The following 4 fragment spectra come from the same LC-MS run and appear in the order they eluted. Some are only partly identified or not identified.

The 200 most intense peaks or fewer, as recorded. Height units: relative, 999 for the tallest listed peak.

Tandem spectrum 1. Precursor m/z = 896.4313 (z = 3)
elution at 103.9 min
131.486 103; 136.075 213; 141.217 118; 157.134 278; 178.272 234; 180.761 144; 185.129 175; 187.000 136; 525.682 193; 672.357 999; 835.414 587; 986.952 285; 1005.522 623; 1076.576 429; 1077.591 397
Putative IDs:
1. AIYDGTDAVM[Oxidation]LSGETAAGLYPEEAVK, probability 60%
2. something unlisted, probability 40%
Neutral mass: 2686.272 Da
Peak identities:
672.357 → y6
1005.522 → y9
835.414 → y7
1076.576 → y10
157.134 → a2
136.075 → imm. Y
185.129 → b2

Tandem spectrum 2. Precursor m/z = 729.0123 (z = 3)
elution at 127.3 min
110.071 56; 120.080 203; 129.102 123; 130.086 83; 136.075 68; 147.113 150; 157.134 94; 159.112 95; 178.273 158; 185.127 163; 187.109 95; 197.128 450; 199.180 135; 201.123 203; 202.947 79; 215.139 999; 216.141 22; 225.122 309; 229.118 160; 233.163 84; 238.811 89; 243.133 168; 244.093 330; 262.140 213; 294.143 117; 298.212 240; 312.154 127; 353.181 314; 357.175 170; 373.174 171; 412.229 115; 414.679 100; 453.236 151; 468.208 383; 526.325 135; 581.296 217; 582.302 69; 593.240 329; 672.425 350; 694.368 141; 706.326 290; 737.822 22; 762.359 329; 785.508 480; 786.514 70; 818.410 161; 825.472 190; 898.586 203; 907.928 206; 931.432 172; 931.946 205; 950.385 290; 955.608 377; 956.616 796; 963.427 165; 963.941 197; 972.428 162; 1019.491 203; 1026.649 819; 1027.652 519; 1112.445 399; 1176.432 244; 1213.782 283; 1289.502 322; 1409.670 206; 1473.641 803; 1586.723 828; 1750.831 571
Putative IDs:
1. ELQDIIAILGM[Oxidation]DELSDEDK with a sodium ion in place of a proton (+21.982 Da) (unlocalised), probability 90%
Source protein: ATP synthase subunit beta (atpD, P63679)
Neutral mass: 2184.015 Da
Peak identities:
215.139 → a2
1586.723 → y14
1473.641 → y13
1750.831 → y16-CH4SO
468.208 → b4-H2O
593.240 → y5
1289.502 → y11
353.181 → b3-H2O
225.122 → b2-H2O
706.326 → y6
1176.432 → y10
298.212 → internal IIA
581.296 → b5-H2O
262.140 → y2
907.928 → y16^2
1019.491 → y18-H2O^2
373.174 → y3-H2O
357.175 → internal LQD
243.133 → b2
963.427 → y17-NH3^2
147.113 → y1
694.368 → b6-H2O
129.102 → y1-H2O
130.086 → y1-NH3
582.302 → b5-H2O isotope
216.141 → a2 isotope

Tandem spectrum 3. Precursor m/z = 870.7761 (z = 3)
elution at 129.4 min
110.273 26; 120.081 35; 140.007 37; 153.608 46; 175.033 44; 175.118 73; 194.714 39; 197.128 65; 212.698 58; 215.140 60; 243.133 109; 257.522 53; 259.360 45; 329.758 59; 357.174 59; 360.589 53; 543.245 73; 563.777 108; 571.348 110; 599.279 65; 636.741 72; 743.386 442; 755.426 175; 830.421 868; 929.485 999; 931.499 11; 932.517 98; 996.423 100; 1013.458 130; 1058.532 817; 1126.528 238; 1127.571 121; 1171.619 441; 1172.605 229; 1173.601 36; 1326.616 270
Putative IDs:
1. IENQEGIDNIAEILEVSD[Dehydrated]GLMVAR, probability 30%
2. something unlisted, probability 70%
Neutral mass: 2609.306 Da
Peak identities:
929.485 → y9
830.421 → y8
1058.532 → y10
743.386 → y7
1171.619 → y11
1326.616 → b12
1126.528 → b10
1013.458 → b9
1127.571 → y21^2
243.133 → b2
996.423 → b9-NH3
175.118 → y1
215.140 → a2
357.174 → b3

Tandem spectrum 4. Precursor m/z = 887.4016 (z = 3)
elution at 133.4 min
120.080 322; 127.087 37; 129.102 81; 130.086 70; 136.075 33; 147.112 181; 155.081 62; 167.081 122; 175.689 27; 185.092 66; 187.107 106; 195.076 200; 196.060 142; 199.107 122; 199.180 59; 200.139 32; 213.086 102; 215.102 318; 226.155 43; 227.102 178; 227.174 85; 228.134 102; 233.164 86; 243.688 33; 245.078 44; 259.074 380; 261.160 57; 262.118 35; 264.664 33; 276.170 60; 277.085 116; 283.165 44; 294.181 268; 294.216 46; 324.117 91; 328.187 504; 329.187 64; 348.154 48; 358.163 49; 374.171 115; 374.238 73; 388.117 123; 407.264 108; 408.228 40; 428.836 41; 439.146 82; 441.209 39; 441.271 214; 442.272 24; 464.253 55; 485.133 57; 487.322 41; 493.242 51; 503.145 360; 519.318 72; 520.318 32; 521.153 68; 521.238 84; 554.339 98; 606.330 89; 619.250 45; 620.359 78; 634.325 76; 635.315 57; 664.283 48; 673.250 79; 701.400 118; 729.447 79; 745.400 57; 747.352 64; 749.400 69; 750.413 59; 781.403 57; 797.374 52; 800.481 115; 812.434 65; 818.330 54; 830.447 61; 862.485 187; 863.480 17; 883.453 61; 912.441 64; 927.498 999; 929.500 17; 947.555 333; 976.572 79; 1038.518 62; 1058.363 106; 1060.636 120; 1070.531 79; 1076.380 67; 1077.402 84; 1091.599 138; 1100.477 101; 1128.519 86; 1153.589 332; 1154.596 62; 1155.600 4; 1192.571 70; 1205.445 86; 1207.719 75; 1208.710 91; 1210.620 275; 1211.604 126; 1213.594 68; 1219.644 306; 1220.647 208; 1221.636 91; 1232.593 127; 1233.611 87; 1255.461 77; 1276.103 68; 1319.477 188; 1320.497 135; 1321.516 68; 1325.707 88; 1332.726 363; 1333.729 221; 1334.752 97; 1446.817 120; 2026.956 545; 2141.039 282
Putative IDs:
1. EM[Oxidation]EDLGFTDFNLGPEPEFFLFK plus a sodium ion in place of a proton (+21.982 Da), site not determined, probability 90%
Neutral mass: 2659.183 Da
Peak identities:
927.498 → y7
2026.956 → y17
259.074 → b2-H2O
503.145 → b4-H2O
1153.589 → y9
120.080 → imm. F
1210.620 → y10
294.181 → y2
1319.477 → b11-H2O
147.112 → y1
388.117 → b3-H2O
701.400 → y5
277.085 → b2
374.171 → internal PEF
407.264 → y3
1058.363 → b9-H2O
213.086 → b2-CH4SO
554.339 → y4
1205.445 → b10-H2O
521.238 → internal PEFF
129.102 → y1-H2O
1070.531 → y18^2
673.250 → b6-H2O
634.325 → internal PEFFL
1192.571 → y20^2
130.086 → y1-NH3
521.153 → b4
1076.380 → b9
812.434 → y6-H2O
1038.518 → y8-H2O
1154.596 → y9 isotope
830.447 → y6
276.170 → y2-H2O
464.253 → y7^2
358.163 → internal EDL
408.228 → internal FFL
1155.600 → y9 2nd isotope

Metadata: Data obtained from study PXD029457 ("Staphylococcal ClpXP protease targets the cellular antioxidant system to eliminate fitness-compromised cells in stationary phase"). The sample was taken from Staphylococcus aureus. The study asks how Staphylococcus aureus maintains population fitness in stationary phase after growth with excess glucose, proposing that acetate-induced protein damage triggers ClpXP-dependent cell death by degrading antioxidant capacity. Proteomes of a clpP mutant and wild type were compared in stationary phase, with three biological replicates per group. Proteolysis was carried out with trypsin. Instrument used: Orbitrap Fusion Lumos.